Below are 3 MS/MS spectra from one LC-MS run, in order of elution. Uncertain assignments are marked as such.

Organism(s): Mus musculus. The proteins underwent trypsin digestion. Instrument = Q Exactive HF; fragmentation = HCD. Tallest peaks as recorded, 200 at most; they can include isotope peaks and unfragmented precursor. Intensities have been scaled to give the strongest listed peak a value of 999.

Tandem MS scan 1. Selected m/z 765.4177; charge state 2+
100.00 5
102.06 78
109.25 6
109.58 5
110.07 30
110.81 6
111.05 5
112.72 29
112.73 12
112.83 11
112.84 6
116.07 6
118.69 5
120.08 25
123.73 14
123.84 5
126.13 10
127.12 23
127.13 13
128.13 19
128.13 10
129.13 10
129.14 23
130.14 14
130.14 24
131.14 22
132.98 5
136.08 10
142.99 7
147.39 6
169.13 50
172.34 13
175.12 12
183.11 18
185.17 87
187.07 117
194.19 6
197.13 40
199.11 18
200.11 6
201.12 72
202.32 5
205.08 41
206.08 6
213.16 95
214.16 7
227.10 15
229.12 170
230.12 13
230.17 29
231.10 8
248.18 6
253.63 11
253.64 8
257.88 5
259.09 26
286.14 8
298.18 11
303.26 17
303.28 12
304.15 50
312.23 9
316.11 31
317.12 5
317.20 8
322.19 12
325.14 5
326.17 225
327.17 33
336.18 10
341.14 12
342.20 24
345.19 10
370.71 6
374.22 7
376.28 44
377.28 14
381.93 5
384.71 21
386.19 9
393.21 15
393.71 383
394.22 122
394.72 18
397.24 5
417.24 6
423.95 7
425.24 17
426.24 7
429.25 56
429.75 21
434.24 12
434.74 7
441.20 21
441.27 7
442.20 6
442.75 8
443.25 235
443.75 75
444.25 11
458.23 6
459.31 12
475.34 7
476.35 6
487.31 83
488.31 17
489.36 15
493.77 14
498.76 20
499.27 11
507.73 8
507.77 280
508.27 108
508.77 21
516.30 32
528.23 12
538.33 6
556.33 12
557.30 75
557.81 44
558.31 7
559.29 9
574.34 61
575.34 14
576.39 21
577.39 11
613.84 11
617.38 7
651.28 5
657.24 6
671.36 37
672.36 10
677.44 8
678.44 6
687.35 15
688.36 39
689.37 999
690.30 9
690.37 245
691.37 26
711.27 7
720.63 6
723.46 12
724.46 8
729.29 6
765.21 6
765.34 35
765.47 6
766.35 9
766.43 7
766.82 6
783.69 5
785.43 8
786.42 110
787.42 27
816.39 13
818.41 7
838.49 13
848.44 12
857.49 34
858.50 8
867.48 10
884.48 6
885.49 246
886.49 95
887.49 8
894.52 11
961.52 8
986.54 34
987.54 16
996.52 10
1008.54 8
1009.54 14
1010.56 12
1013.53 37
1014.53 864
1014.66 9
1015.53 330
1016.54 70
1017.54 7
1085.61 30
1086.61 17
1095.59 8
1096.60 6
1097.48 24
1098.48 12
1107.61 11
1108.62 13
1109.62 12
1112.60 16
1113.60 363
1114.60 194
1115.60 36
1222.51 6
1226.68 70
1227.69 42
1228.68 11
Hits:
* (+229.16)-SGISDPVEVIVEG, 0.99
Mods: a TMT 6/10/11-plex tag on the N-terminus
Calculated mass: 1528.8187 Da
Matched intensity: 67%
Bonds covered: 11 of 12
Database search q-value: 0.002
Neutral mass: 1528.821 Da
Labelled peaks: 102.06 [imm(E)]; 126.13 [reporter]; 127.12 [reporter]; 127.13 [reporter]; 128.13 [reporter]; 128.13 [reporter]; 129.13 [reporter]; 129.14 [reporter]; 130.14 [reporter]; 130.14 [reporter]; 131.14 [reporter]; 169.13 [int PV-28]; 183.11 [int IS-18]; 185.17 [int VI-28]; 187.07 [y2-18]; 197.13 [int PV]; 201.12 [int IS]; 205.08 [y2]; 206.08 [y2 isotope]; 213.16 [int VI]; 214.16 [int VI isotope]; 229.12 [int VE]; 230.12 [int VE isotope]; 230.17 [cleaved tag]; 286.14 [y3-18]; 304.15 [y3]; 312.23 [int VIV]; 317.20 [b1]; 326.17 [int PVE]; 327.17 [int PVE isotope]; 342.20 [int EVI]; 374.22 [b2]; 417.24 [y4]; 425.24 [int PVEV]; 426.24 [int PVEV isotope]; 441.20 [int DPVE]; 441.27 [int VEVI]; 442.20 [int DPVE isotope]; 459.31 [a3]; 487.31 [b3]; 488.31 [b3 isotope]; 538.33 [int PVEVI]; 556.33 [b4-18]; 574.34 [b4]; 575.34 [b4 isotope]; 671.36 [b5-18]; 672.36 [b5-18 isotope]; 689.37 [b5]; 690.37 [b5 isotope]; 691.37 [b5 2nd isotope]; 786.42 [b6]; 787.42 [b6 isotope]; 857.49 [a7]; 858.50 [a7 isotope]; 867.48 [b7-18]; 885.49 [b7]; 886.49 [b7 isotope]; 887.49 [b7 2nd isotope]; 986.54 [a8]; 987.54 [a8 isotope]; 996.52 [b8-18]; 1014.53 [b8]; 1015.53 [b8 isotope]; 1016.54 [b8 2nd isotope]; 1017.54 [b8 3rd isotope]; 1085.61 [a9]; 1086.61 [a9 isotope]; 1095.59 [b9-18]; 1113.60 [b9]; 1114.60 [b9 isotope]; 1115.60 [b9 2nd isotope]; 1226.68 [b10]; 1227.69 [b10 isotope]

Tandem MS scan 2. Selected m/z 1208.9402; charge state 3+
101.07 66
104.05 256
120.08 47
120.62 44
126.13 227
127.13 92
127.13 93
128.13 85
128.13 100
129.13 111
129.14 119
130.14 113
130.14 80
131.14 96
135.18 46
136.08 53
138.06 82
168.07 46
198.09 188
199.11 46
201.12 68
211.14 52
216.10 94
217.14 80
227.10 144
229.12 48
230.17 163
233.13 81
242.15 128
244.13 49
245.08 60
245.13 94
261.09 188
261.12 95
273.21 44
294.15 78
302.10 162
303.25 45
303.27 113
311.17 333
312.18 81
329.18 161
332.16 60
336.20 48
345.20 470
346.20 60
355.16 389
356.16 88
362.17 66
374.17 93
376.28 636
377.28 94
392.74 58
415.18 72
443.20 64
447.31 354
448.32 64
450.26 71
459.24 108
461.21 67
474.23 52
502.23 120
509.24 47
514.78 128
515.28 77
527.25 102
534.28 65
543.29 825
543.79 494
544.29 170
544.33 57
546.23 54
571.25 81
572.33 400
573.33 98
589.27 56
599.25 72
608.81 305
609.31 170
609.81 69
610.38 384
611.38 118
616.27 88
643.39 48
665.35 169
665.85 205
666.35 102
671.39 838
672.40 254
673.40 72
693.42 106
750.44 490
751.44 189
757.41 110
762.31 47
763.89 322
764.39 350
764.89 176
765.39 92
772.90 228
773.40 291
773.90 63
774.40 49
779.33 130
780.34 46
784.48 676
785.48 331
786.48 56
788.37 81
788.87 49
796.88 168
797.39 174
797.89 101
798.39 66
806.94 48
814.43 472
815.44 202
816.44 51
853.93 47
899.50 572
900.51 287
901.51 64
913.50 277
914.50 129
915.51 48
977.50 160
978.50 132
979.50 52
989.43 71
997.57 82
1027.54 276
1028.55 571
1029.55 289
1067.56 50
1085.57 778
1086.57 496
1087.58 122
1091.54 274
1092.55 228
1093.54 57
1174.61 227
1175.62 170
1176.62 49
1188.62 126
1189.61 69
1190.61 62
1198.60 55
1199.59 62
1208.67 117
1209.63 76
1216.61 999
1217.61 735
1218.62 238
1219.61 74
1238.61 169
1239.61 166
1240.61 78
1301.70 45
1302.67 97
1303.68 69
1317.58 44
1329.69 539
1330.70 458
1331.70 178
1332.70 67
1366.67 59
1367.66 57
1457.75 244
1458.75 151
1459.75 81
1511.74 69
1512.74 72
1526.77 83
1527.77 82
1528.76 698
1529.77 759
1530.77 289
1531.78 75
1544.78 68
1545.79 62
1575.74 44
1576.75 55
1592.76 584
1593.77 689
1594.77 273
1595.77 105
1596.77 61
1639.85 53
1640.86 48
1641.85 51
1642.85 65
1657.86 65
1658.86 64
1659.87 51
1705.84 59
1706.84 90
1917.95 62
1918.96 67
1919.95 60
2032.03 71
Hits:
* (+229.16)-N(+0.98)NIVLDEGMLQSLMELPEQFNYGM(+15.99)YAK(+229.16) selected as M+2, 0.75
* (+229.16)-NN(+0.98)IVLDEGMLQSLMELPEQFNYGM(+15.99)YAK(+229.16) selected as M+2, 0.10
Neutral mass: 3623.799 Da (M+2 peak)
Labelled peaks under the best match: 101.07 [imm(Q)]; 104.05 [imm(M)]; 120.08 [imm(F)]; 126.13 [reporter]; 127.13 [reporter]; 127.13 [reporter]; 128.13 [reporter]; 128.13 [reporter]; 129.13 [reporter]; 129.14 [reporter]; 130.14 [reporter]; 130.14 [reporter]; 131.14 [reporter]; 136.08 [imm(Y)]; 198.09 [int QS-18]; 199.11 [int PE-28]; 201.12 [int SL]; 211.14 [int LP]; 216.10 [int QS]; 217.14 [int ML-28]; 227.10 [int PE]; 229.12 [int LD]; 230.17 [cleaved tag]; 242.15 [int LQ]; 245.08 [int DE]; 245.13 [int ML]; 261.09 [int ME]; 302.10 [int DEG]; 311.17 [int LQS-18]; 312.18 [int LQS-18 isotope]; 329.18 [int LQS]; 332.16 [int SLM]; 345.20 [b1]; 346.20 [b1 isotope]; 355.16 [int PEQ]; 356.16 [int LME-18]; 374.17 [int LME]; 376.28 [y1]; 377.28 [y1 isotope]; 415.18 [int LDEG]; 447.31 [y2]; 448.32 [y2 isotope]; 459.24 [b2]; 461.21 [int SLME]; 502.23 [int PEQF]; 544.33 [a3]; 572.33 [b3]; 573.33 [b3 isotope]; 610.38 [y3]; 611.38 [y3 isotope]; 616.27 [int PEQFN]; 643.39 [a4]; 671.39 [b4]; 672.40 [b4 isotope]; 673.40 [b4 2nd isotope]; 693.42 [y4-64]; 750.44 [y5-64]; 751.44 [y5-64 isotope]; 757.41 [y4]; 764.89 [y11-64^2]; 765.39 [y11-64^2 isotope]; 784.48 [b5]; 785.48 [b5 isotope]; 786.48 [b5 2nd isotope]; 788.37 [y11-17^2]; 788.87 [y11-17^2 isotope]; 796.88 [y11^2]; 797.39 [y11^2 isotope]; 797.89 [y11^2 2nd isotope]; 798.39 [y11^2 3rd isotope]; 814.43 [y5]; 815.44 [y5 isotope]; 816.44 [y5 2nd isotope]; 899.50 [b6]; 900.51 [b6 isotope]; 901.51 [b6 2nd isotope]; 913.50 [y6-64]; 914.50 [y6-64 isotope]; 915.51 [y6-64 2nd isotope]; 977.50 [y6]; 978.50 [y6 isotope]; 979.50 [y6 2nd isotope]; 1027.54 [y7-64]; 1028.55 [b7]; 1029.55 [b7 isotope]; 1067.56 [b8-18]; 1085.57 [b8]; 1086.57 [b8 isotope]; 1087.58 [b8 2nd isotope]; 1091.54 [y7]; 1092.55 [y7 isotope]; 1093.54 [y26^3]; 1174.61 [y8-64]; 1175.62 [y8-64 isotope]; 1176.62 [y8-64 2nd isotope]; 1188.62 [a9]; 1198.60 [b9-18]; 1199.59 [b9-18 isotope]; 1216.61 [b9]; 1217.61 [b9 isotope]; 1218.62 [b9 2nd isotope]; 1219.61 [b9 3rd isotope]; 1238.61 [y8]; 1239.61 [y8 isotope]; 1240.61 [y8 2nd isotope]; 1301.70 [a10]; 1302.67 [y9-64]; 1303.68 [y9-64 isotope]; 1329.69 [b10]; 1330.70 [b10 isotope]; 1331.70 [b10 2nd isotope]; 1332.70 [b10 3rd isotope]; 1366.67 [y9]; 1457.75 [b11]; 1458.75 [b11 isotope]; 1459.75 [b11 2nd isotope]; 1526.77 [b12-18]; 1527.77 [b12-18 isotope]; 1528.76 [y11-64]; 1529.77 [y11-64 isotope]; 1530.77 [y11-64 2nd isotope]; 1531.78 [y11-64 3rd isotope]; 1544.78 [b12]; 1545.79 [b12 isotope]; 1575.74 [y11-17]; 1576.75 [y11-17 isotope]; 1592.76 [y11]; 1593.77 [y11 isotope]; 1594.77 [y11 2nd isotope]; 1595.77 [y11 3rd isotope]; 1639.85 [b13-18]; 1640.86 [b13-18 isotope]; 1641.85 [y12-64]; 1642.85 [y12-64 isotope]; 1657.86 [b13]; 1658.86 [b13 isotope]; 1659.87 [b13 2nd isotope]; 1705.84 [y12]; 1706.84 [y12 isotope]; 1917.95 [b15]; 1918.96 [b15 isotope]; 1919.95 [b15 2nd isotope]

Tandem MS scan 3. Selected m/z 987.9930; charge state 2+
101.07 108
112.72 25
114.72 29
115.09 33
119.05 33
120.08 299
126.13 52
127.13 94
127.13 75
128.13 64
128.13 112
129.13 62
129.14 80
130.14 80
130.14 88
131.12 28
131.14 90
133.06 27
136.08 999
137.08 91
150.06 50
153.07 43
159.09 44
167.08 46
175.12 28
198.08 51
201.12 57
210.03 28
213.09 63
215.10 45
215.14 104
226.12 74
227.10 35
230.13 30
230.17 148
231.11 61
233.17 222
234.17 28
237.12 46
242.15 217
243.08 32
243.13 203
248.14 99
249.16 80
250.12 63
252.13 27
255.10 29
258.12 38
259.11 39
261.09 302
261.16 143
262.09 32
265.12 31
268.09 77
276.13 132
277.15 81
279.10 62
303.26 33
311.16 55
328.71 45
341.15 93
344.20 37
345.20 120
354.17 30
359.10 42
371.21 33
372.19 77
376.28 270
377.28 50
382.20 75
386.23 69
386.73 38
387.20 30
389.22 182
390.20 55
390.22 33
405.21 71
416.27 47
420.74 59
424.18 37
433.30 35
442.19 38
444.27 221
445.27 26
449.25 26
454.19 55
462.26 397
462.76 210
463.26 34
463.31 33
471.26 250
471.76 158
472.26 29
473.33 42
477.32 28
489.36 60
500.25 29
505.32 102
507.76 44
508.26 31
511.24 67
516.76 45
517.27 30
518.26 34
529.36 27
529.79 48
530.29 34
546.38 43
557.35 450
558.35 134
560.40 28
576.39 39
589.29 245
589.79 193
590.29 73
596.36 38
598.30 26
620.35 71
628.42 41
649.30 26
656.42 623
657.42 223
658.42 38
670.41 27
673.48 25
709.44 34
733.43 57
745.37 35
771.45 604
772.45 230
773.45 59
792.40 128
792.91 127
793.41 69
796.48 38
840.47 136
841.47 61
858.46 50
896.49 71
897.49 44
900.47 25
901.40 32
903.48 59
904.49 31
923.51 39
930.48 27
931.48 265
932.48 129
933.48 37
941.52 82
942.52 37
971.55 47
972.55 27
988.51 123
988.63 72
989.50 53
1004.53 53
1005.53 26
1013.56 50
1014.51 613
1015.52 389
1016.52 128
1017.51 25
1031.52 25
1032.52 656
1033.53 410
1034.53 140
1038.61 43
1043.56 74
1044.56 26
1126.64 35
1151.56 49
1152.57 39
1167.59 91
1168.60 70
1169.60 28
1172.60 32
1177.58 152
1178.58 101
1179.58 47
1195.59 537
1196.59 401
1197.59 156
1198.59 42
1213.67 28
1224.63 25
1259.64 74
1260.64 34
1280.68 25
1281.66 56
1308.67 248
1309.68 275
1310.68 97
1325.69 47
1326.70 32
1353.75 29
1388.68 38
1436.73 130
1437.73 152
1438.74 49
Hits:
* (+229.16)-DVLVDC(+57.02)TYLQFLEM, 0.99
Mods: a TMT 6/10/11-plex tag on the N-terminus and carbamidomethylation on C6
Calculated mass: 1973.9681 Da
Matched intensity: 65%
Bonds covered: 12 of 13
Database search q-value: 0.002
Neutral mass: 1973.971 Da
Labelled peaks: 101.07 [imm(Q)]; 120.08 [imm(F)]; 126.13 [reporter]; 127.13 [reporter]; 127.13 [reporter]; 128.13 [reporter]; 128.13 [reporter]; 129.13 [reporter]; 129.14 [reporter]; 130.14 [reporter]; 130.14 [reporter]; 131.14 [reporter]; 136.08 [imm(Y)]; 137.08 [imm(Y) isotope]; 150.06 [y1]; 215.10 [int VD]; 215.14 [int LE-28]; 230.17 [cleaved tag]; 233.17 [int FL-28]; 234.17 [int FL-28 isotope]; 237.12 [int TY-28]; 242.15 [int LQ]; 243.13 [int LE]; 248.14 [int QF-28]; 249.16 [int YL-28]; 261.09 [y2-18]; 261.16 [int FL]; 262.09 [y2-18 isotope]; 265.12 [int TY]; 276.13 [int QF]; 277.15 [int YL]; 279.10 [y2]; 345.20 [b1]; 389.22 [int LQF]; 390.22 [int LQF isotope]; 405.21 [int YLQ]; 416.27 [a2]; 444.27 [b2]; 445.27 [b2 isotope]; 518.26 [int QFLE]; 529.36 [a3]; 557.35 [b3]; 558.35 [b3 isotope]; 628.42 [a4]; 649.30 [y5-18]; 656.42 [b4]; 657.42 [b4 isotope]; 658.42 [b4 2nd isotope]; 771.45 [b5]; 772.45 [b5 isotope]; 773.45 [b5 2nd isotope]; 903.48 [a6]; 904.49 [a6 isotope]; 931.48 [b6]; 932.48 [b6 isotope]; 933.48 [b6 2nd isotope]; 1004.53 [a7]; 1005.53 [a7 isotope]; 1014.51 [b7-18]; 1015.52 [b7-18 isotope]; 1016.52 [b7-18 2nd isotope]; 1017.51 [b7-18 3rd isotope]; 1032.52 [b7]; 1033.53 [b7 isotope]; 1034.53 [b7 2nd isotope]; 1167.59 [a8]; 1168.60 [a8 isotope]; 1169.60 [a8 2nd isotope]; 1177.58 [b8-18]; 1178.58 [b8-18 isotope]; 1179.58 [b8-18 2nd isotope]; 1195.59 [b8]; 1196.59 [b8 isotope]; 1197.59 [b8 2nd isotope]; 1198.59 [b8 3rd isotope]; 1280.68 [a9]; 1308.67 [b9]; 1309.68 [b9 isotope]; 1310.68 [b9 2nd isotope]; 1436.73 [b10]; 1437.73 [b10 isotope]; 1438.74 [b10 2nd isotope]